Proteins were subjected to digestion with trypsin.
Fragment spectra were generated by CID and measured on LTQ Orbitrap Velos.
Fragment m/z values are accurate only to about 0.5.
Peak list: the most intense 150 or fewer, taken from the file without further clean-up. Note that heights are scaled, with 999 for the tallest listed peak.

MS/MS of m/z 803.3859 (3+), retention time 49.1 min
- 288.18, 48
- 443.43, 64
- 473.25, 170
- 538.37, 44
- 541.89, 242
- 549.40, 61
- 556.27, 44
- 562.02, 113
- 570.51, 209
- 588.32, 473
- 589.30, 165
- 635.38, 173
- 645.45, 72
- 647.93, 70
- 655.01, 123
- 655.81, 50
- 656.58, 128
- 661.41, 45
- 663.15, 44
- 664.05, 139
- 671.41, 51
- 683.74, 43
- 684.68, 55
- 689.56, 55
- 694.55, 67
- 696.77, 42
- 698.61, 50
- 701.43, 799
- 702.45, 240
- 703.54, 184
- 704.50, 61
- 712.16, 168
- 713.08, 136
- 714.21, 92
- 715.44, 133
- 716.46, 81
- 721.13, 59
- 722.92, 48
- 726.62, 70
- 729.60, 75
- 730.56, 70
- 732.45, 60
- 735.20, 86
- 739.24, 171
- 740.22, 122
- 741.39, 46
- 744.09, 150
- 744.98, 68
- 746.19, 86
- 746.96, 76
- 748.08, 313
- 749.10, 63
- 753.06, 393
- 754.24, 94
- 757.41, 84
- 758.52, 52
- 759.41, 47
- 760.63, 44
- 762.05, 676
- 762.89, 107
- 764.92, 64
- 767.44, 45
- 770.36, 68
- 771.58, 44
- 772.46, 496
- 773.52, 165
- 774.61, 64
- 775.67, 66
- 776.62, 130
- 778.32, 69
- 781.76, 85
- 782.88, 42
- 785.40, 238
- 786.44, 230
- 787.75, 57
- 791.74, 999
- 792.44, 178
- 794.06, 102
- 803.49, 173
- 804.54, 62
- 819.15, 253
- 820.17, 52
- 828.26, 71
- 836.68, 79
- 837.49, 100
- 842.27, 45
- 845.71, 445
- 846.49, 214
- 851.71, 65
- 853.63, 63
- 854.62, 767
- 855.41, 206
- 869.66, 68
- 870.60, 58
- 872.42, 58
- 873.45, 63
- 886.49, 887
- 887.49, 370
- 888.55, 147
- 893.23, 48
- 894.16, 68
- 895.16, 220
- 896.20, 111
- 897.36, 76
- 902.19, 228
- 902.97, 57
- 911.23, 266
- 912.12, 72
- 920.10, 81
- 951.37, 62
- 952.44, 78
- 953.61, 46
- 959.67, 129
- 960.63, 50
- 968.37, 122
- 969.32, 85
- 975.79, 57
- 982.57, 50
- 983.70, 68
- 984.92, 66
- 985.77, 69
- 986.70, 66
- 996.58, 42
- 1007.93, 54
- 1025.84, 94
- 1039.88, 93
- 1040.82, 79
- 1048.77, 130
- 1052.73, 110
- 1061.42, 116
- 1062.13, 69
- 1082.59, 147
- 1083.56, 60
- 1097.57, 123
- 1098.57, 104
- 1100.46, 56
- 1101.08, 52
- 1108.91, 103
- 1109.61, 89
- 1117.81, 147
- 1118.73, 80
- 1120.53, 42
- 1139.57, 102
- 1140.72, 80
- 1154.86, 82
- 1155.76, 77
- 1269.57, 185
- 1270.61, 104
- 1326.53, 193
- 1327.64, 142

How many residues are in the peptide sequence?
24 residues long.

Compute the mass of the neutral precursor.
It comes to 2407.136 Da, via (m/z − 1.00728) × 3.

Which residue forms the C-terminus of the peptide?
That is arginine (R).

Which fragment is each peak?
| m/z | ion |
|---|---|
| 288.18 | y2 +LR |
| 473.25 | y4 +NA |
| 588.32 | y5 +D |
| 701.43 | y6 +L |
| 772.46 | y7 +A |
| 886.49 | y8 +N |
| 1082.59 | y10 +PV |
| 541.89 | y10++ |
| 1139.57 | y11 +G |
| 656.58 | y13++ +GD |
| 757.41 | y15++ +SD |
| 920.10 | y18++ +HTS |
| 1048.77 | y20++ +QE |
| 982.57 | b10 |
| 1097.57 | b11 +D |
| 1269.57 | b13 +GD |
| 635.38 | b13++ |
| 1326.53 | b14 +G |
| 664.05 | b14++ |
| 762.05 | b16++ +PV |
| 819.15 | b17++ +N |
| 854.62 | b18++ +A |
| 968.37 | b20++ +LD |
| 753.06 | b16-H2O++ |
| 911.23 | b19++ or y18-H2O++ |
| 1117.81 | b23++ or y22-H2O++ |
| 589.30 | y5 isotope |
| 702.45 | y6 isotope |
| 773.52 | y7 isotope |
| 887.49 | y8 isotope |
| 1083.56 | y10 isotope |
| 1098.57 | b11 isotope |
| 1140.72 | y11 isotope |
| 1270.61 | b13 isotope |
| 1327.64 | b14 isotope |

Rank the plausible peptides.
VGGVQEHTSSDGDGPVNALDNALR 99%

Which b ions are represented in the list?
b10, b11, b13, b14, b16, b17, b18 and b20.

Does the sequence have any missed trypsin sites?
Missed sites: 0.

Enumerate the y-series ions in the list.
y2, y4, y5, y6, y7, y8, y10, y11, y13, y15, y18 and y20.